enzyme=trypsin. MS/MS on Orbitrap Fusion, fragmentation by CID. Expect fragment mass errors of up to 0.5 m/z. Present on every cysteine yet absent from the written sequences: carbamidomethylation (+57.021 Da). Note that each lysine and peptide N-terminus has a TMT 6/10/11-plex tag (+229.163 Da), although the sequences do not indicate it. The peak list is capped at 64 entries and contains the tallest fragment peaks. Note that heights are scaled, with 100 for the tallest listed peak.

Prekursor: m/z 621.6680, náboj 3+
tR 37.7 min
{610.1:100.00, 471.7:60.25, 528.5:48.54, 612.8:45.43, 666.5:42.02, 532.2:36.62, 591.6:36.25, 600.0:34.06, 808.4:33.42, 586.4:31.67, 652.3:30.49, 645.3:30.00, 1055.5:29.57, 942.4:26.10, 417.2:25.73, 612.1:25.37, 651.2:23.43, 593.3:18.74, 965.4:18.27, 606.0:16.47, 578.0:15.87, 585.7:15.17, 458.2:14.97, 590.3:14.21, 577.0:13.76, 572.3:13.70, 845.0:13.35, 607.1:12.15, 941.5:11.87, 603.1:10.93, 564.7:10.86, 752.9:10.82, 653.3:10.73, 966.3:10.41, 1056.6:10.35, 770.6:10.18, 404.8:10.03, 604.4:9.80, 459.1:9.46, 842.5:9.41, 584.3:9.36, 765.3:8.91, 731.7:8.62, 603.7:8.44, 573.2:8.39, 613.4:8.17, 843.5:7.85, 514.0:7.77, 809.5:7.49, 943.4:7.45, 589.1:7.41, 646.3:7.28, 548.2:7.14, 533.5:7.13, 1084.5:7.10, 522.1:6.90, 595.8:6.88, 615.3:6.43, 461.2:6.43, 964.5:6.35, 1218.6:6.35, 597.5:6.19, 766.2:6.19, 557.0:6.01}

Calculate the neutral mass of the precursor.
The expression (m/z − 1.00728) × 3 evaluates to 1861.982 Da.

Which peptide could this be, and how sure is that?
QIINDELYLDGNAR
Confidence: 0.99

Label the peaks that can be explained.
y4 (417.2), y5 (532.2), y6 (645.3), y7 (808.4), y7^2+ (404.8), y8^2+ (461.2), b3 (584.3), b6 (942.4), b6^2+ (471.7), b7 (1055.5), b7^2+ (528.5), b8 (1218.6), b8^2+ (610.1), b9^2+ (666.5), b13^2+ (845.0), y6 isotope (646.3), b6 isotope (943.4), b7 isotope (1056.6)

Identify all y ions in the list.
y4, y5, y6, y7 and y8.

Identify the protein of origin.
Glutamate decarboxylase alpha (gadA, P58228), residues 44 to 57 (other genes whose proteins hold it: 1).

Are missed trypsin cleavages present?
No site was missed.

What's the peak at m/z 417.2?
mz=417.2; ion=y4; description=the last 4 residues (GNAR), charge 1+